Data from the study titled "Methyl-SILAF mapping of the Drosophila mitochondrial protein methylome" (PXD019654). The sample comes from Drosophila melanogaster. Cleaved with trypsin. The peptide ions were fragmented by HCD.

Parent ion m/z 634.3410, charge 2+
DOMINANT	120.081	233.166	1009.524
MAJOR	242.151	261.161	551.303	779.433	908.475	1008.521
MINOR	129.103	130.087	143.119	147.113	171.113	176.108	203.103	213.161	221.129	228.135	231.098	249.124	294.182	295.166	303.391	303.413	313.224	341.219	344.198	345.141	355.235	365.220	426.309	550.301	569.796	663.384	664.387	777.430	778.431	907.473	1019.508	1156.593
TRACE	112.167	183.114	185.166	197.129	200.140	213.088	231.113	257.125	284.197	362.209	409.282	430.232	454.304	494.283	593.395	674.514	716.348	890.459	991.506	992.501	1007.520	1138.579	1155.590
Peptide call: IFTENIGQAFK
Confidence: very high, 99%
Elemental formula: C59H90N14O17
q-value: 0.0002
From protein: aldehyde dehydrogenase (NAD(+)) (Aldh7A1, Q8SXQ1)
Protein's organism: Drosophila melanogaster
Termini: one end was not made by the enzyme
Assignments: {"y1 +K": 147.113, "y2 +F": 294.182, "y3 +A": 365.220, "y5 +GQ": 550.301, "y6 +I": 663.384, "y7 +N": 777.430, "y9 +TE": 1007.520, "b2 +IF": 261.161, "b3 +T": 362.209, "y1-H2O": 129.103, "y1-NH3": 130.087, "b3-H2O": 344.198, "a2": 233.166, "internal GQA": 257.125, "internal TEN": 345.141, "imm. F": 120.081}